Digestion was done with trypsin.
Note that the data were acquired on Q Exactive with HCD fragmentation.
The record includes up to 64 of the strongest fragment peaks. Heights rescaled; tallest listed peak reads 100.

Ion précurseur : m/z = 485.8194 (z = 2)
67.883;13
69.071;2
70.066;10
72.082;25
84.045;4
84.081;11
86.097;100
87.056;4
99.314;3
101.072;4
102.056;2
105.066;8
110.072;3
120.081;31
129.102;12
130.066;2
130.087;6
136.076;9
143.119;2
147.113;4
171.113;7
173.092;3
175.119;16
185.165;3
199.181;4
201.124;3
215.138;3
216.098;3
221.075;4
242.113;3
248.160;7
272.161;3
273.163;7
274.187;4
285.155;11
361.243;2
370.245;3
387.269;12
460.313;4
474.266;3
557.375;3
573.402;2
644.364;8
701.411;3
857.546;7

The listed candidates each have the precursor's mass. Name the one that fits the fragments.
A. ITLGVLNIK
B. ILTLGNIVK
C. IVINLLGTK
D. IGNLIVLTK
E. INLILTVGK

Chosen: D (IGNLIVLTK).

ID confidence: almost certain
Peaks accounted for: imm V at 72.082; imm K-NH3 at 84.081; imm L/I at 86.097; imm N at 87.056; y1-H2O at 129.102; y1-NH3 at 130.087; a2 at 143.119; y1 at 147.113; b2 at 171.113; int. LT at 215.138; y2 at 248.160; b3 at 285.155; y3 at 361.243; y4 at 460.313; y5 at 573.402; y8 at 857.546